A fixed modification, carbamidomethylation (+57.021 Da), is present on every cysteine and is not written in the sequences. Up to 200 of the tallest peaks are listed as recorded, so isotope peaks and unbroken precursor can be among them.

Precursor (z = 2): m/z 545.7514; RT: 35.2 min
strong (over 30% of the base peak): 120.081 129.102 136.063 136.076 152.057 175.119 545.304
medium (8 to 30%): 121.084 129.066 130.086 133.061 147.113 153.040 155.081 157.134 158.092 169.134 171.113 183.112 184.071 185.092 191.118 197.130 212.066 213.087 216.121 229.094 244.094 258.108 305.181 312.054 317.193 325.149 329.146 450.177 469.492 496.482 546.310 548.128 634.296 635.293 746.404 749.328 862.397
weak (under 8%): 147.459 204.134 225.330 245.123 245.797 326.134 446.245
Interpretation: NNLDALCDR (99%)
Mods: only the fixed ones | Precursor error: +0.9 ppm | Explained intensity: 20% | Bond coverage: 5 of 8 | Protein: DNA polymerase III subunit epsilon (dnaQ, B4EUG4) | Organism: Proteus mirabilis | Stretches of unproven order: A5-L6, C7-D8
Peak identities: y1 at 175.119 | y3 at 450.177 | y5 at 634.296 | y6 at 749.328 | y7 at 862.397 | b2 at 229.094 | y1-NH3 at 158.092 | b2-NH3 at 212.066 | b3-NH3 at 325.149

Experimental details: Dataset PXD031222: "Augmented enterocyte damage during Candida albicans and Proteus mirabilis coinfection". Organisms in this study: Candida albicans and Proteus mirabilis HI4320. For digestion, trypsin was used. The measurements were made on Q Exactive HF.